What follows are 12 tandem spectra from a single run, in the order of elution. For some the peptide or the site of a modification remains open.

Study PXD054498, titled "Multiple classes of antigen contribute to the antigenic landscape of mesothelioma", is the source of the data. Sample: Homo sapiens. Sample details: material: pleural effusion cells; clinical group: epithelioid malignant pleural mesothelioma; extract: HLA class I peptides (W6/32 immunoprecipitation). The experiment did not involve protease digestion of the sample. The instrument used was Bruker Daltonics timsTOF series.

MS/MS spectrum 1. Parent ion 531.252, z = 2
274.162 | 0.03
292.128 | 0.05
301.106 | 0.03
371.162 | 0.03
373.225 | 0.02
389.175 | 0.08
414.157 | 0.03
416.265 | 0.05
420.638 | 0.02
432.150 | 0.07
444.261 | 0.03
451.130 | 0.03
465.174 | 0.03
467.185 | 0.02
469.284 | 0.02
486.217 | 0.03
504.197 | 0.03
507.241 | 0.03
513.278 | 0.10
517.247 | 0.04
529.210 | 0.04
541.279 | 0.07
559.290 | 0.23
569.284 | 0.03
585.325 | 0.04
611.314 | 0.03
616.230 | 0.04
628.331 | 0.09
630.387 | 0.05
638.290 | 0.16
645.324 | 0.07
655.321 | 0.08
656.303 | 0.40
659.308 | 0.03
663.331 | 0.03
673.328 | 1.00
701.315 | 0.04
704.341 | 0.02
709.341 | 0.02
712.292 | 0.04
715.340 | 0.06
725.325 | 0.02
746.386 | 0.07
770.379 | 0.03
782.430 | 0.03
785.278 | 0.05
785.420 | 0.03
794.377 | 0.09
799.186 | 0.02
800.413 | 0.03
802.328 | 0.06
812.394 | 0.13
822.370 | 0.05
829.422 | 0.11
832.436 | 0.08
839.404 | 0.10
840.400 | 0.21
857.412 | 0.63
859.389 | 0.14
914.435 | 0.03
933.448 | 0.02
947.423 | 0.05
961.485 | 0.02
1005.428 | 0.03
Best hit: KIMADNPSW (0.98)
Fragment ions: 673.328 [b(6)] | 857.412 [b(8)] | 656.303 [b(6)-NH3] | 559.290 [b(5)] | 840.400 [b(8)-NH3] | 829.422 [a(8)] | 839.404 [b(8)-H2O] | 389.175 [y(3)] | 655.321 [b(6)-H2O] | 432.150 [MADN internal] | 541.279 [b(5)-H2O] | 292.128 [y(2)] | 416.265 [a(4)] | 770.379 [b(7)] | 414.157 [DNPS internal] | 444.261 [b(4)] | 371.162 [y(3)-H2O] | 373.225 [b(3)]

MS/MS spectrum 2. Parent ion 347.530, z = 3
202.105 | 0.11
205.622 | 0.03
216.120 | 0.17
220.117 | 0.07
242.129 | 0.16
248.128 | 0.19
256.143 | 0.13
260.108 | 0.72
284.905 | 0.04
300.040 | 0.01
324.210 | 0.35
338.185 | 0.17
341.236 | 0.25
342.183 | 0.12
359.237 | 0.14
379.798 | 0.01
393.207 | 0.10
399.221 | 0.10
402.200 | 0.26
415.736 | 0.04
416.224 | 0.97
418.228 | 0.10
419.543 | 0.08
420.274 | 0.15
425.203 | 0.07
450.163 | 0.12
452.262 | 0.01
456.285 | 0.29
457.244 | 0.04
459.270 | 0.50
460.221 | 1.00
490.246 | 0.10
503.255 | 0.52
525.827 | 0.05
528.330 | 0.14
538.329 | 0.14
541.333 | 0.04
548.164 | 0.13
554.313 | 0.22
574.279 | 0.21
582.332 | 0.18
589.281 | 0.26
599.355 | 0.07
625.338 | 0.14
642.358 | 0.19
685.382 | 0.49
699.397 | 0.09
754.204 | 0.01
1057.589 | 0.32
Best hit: no confident match

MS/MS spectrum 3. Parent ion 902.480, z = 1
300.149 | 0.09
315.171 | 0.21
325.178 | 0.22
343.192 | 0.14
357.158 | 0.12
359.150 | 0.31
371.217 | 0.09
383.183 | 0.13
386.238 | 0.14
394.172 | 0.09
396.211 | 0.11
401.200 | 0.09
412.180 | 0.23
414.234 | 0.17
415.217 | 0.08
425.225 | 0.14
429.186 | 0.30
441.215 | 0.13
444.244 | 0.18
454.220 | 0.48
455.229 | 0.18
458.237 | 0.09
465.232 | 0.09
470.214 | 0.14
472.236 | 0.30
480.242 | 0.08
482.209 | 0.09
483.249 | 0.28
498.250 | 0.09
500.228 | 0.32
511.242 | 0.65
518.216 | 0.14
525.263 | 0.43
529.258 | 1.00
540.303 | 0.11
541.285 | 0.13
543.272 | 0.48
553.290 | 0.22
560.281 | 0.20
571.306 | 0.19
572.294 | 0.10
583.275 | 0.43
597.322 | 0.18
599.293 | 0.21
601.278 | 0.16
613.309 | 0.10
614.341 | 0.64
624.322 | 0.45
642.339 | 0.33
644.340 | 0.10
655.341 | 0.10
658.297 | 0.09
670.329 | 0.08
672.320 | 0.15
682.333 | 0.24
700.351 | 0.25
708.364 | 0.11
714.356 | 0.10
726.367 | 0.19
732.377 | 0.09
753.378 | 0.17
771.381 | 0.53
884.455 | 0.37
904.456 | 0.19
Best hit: VATAADLEL (0.95)
Fragment ions: 529.258 [b(6)] | 511.242 [b(6)-H2O] | 614.341 [a(7)] | 771.381 [b(8)] | 624.322 [b(7)-H2O] | 884.455 [parent-H2O] | 642.339 [b(7)] | 359.150 [TAAD internal] | 325.178 [b(4)-H2O] | 560.281 [y(5)] | 414.234 [b(5)] | 753.378 [b(8)-H2O] | 386.238 [a(5)] | 343.192 [b(4)] | 396.211 [b(5)-H2O] | 613.309 [y(6)-H2O] | 714.356 [y(7)-H2O] | 732.377 [y(7)] | 300.149 [ADL internal]

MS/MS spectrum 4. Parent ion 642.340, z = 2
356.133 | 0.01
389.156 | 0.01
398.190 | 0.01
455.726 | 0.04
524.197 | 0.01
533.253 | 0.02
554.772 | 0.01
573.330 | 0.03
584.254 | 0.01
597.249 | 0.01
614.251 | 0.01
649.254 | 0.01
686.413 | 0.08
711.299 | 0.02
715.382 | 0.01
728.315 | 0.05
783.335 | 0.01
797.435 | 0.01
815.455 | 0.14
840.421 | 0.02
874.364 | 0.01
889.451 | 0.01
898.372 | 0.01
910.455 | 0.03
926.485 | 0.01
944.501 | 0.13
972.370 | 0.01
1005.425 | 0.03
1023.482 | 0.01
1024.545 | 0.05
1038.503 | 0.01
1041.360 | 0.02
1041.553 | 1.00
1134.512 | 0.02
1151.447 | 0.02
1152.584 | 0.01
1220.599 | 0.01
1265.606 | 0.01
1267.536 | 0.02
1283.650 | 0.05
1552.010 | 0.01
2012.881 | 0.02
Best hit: LEPEELDRVAL (0.99)
Fragment ions: 1041.553 [y(9)] | 815.455 [y(7)] | 944.501 [y(8)] | 686.413 [y(6)] | 573.330 [y(5)] | 1152.584 [b(10)] | 926.485 [y(8)-H2O] | 797.435 [y(7)-H2O] | 584.254 [PEELD internal]

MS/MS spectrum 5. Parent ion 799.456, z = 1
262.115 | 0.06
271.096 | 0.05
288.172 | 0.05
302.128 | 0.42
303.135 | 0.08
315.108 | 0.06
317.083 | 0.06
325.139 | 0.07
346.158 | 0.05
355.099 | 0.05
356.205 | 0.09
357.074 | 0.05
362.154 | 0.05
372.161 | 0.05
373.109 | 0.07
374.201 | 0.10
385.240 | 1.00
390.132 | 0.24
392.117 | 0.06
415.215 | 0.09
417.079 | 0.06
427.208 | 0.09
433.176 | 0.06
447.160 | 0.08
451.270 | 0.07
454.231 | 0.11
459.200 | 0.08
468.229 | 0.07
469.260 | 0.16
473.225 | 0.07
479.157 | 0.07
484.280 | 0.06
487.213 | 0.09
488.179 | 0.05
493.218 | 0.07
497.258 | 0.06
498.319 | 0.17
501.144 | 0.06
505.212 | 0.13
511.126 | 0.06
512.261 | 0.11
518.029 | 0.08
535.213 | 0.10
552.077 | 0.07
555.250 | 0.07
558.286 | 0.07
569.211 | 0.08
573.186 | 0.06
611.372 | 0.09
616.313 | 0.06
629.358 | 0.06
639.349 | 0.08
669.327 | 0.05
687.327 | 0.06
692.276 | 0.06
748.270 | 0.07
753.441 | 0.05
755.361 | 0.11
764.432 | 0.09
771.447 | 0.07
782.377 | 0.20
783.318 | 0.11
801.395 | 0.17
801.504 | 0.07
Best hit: TEALPVGL (0.85)
Fragment ions: 385.240 [y(4)] | 302.128 [b(3)] | 498.319 [y(5)] | 512.261 [b(5)] | 415.215 [b(4)] | 303.135 [b(3) iso1]

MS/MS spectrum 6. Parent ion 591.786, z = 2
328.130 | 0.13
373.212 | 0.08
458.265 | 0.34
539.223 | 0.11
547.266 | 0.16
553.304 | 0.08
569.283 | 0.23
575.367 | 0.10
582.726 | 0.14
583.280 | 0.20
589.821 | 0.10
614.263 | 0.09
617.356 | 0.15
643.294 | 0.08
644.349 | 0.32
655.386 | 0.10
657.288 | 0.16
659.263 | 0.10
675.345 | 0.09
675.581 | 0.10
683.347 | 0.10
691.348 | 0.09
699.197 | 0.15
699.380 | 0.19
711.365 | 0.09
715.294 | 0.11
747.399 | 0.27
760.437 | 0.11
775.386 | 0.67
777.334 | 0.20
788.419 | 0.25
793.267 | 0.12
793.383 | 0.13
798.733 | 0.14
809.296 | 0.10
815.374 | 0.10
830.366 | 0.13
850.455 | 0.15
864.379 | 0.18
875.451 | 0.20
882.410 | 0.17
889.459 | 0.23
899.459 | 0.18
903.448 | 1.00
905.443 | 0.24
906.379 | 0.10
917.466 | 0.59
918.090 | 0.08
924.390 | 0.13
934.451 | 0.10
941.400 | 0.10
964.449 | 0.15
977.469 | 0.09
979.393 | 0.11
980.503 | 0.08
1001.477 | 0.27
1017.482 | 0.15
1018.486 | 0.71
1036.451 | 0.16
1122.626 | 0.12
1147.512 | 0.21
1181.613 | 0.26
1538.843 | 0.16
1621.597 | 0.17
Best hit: STLRWMQNF (0.90)
Fragment ions: 903.448 [b(7)] | 775.386 [b(6)] | 458.265 [b(4)] | 644.349 [b(5)] | 747.399 [a(6)] | 875.451 [a(7)] | 583.280 [parent-NH3++] | 864.379 [y(6)-NH3] | 1017.482 [b(8)] | 539.223 [y(4)] | 977.469 [y(7)-NH3]

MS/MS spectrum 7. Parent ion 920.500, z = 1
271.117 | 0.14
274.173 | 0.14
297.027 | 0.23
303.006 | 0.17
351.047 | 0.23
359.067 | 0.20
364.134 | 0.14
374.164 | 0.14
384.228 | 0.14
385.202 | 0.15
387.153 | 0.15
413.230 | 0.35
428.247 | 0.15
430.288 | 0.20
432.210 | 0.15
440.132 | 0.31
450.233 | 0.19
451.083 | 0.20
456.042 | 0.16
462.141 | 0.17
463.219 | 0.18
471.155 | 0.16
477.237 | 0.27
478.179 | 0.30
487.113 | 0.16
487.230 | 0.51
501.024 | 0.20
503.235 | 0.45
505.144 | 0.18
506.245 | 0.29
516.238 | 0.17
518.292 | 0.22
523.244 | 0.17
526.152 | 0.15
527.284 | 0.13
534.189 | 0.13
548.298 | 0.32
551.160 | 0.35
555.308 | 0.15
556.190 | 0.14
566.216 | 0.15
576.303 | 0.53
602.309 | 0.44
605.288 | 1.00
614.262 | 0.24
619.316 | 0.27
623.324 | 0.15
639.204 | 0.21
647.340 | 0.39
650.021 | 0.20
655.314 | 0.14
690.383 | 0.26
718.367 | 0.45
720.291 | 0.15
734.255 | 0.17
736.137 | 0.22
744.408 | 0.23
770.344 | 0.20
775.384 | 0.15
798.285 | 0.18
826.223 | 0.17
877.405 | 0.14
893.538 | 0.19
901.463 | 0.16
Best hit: AEIYVAAAL (0.90)
Fragment ions: 576.303 [b(5)] | 718.367 [b(7)] | 647.340 [b(6)] | 477.237 [b(4)] | 690.383 [a(7)] | 274.173 [y(3)]

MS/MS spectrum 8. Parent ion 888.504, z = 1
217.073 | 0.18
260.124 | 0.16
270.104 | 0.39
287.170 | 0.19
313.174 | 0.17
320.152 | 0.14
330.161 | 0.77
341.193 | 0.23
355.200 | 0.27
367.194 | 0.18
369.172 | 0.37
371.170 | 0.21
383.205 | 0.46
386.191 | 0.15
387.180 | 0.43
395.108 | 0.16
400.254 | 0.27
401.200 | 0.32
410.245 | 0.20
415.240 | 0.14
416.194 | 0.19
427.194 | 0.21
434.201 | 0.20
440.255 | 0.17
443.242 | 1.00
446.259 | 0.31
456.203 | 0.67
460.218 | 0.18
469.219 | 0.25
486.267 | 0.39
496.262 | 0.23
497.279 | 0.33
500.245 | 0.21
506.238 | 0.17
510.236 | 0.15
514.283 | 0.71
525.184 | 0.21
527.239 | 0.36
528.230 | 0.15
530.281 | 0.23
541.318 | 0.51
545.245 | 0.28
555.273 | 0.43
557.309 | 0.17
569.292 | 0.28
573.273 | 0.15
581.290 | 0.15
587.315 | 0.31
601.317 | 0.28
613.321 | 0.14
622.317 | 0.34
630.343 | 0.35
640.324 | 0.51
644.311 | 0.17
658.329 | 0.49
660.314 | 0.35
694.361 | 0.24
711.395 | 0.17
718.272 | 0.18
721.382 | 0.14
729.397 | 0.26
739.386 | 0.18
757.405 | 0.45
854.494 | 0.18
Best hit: SELLASGVL (0.95)
Fragment ions: 443.242 [b(4)] | 330.161 [b(3)] | 514.283 [b(5)] | 640.324 [b(7)-H2O] | 541.318 [y(6)-H2O] | 658.329 [b(7)] | 757.405 [b(8)] | 630.343 [a(7)] | 446.259 [y(5)] | 601.317 [b(6)] | 496.262 [b(5)-H2O] | 739.386 [b(8)-H2O] | 217.073 [b(2)]

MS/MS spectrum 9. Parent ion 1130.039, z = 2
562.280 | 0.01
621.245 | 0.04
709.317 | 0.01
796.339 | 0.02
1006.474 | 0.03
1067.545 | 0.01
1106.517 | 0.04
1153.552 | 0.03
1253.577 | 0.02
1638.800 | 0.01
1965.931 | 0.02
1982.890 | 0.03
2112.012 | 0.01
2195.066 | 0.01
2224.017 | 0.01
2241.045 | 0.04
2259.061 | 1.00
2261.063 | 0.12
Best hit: unassigned

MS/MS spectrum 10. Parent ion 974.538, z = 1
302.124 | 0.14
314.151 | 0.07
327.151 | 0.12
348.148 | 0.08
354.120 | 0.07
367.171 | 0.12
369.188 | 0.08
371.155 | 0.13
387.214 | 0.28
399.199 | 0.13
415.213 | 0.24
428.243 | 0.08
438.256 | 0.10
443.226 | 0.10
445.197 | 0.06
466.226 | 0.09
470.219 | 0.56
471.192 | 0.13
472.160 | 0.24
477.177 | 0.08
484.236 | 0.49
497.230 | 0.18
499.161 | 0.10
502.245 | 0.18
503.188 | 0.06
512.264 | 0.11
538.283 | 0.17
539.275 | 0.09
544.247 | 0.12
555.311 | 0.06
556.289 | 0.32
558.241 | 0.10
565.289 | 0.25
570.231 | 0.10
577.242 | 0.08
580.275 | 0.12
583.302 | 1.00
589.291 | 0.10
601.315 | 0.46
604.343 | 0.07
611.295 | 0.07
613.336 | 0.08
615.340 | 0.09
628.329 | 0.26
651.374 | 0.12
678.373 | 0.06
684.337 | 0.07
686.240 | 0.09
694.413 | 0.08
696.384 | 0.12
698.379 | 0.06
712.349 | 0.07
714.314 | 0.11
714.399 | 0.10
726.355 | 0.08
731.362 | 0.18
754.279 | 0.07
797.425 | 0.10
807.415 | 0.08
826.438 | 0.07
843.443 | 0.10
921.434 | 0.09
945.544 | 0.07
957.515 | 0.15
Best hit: TEALSVIEL (0.95)
Fragment ions: 583.302 [b(6)-H2O] | 484.236 [b(5)-H2O] | 601.315 [b(6)] | 387.214 [a(4)] | 415.213 [b(4)] | 502.245 [b(5)] | 957.515 [parent-NH3] | 302.124 [b(3)] | 696.384 [b(7)-H2O] | 843.443 [b(8)] | 714.399 [b(7)]

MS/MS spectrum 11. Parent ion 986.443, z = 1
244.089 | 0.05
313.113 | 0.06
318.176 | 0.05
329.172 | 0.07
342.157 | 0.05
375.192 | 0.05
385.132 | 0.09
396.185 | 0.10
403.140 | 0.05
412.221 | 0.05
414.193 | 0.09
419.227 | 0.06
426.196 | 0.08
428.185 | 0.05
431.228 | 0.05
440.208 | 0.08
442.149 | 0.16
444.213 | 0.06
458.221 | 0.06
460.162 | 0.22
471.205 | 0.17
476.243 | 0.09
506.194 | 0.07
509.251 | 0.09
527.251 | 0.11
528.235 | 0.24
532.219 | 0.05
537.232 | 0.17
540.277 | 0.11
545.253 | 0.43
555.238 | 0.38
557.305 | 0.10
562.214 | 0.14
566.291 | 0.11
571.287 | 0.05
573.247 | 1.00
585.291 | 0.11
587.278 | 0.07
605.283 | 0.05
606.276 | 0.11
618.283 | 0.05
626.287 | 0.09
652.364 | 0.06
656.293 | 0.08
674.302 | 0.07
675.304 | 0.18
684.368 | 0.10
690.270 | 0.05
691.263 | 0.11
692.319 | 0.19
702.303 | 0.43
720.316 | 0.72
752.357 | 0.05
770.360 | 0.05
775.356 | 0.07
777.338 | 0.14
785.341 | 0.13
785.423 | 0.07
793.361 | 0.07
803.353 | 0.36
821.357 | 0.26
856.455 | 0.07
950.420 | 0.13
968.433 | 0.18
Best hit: DTGEGLFTF (0.95)
Fragment ions: 573.247 [b(6)] | 720.316 [b(7)] | 545.253 [a(6)] | 702.303 [b(7)-H2O] | 555.238 [b(6)-H2O] | 803.353 [b(8)-H2O] | 821.357 [b(8)] | 460.162 [b(5)] | 692.319 [a(7)] | 968.433 [parent-H2O] | 442.149 [b(5)-H2O] | 566.291 [y(5)-H2O] | 396.185 [y(3)-H2O] | 414.193 [y(3)] | 385.132 [b(4)-H2O] | 793.361 [a(8)] | 419.227 [GLFT internal] | 403.140 [b(4)] | 770.360 [y(7)] | 318.176 [GLF internal] | 244.089 [GEG internal] | 752.357 [y(7)-H2O]

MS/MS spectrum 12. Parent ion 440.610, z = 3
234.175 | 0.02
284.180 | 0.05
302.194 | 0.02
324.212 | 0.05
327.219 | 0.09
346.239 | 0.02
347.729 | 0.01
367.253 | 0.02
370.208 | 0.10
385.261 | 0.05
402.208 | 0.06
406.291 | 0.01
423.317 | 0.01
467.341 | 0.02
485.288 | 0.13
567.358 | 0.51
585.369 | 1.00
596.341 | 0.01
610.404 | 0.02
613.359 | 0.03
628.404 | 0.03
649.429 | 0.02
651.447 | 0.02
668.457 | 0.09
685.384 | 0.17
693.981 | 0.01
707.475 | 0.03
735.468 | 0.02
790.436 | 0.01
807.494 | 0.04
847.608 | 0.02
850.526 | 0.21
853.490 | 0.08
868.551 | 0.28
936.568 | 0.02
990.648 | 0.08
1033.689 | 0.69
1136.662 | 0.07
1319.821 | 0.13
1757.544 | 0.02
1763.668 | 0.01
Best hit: not identified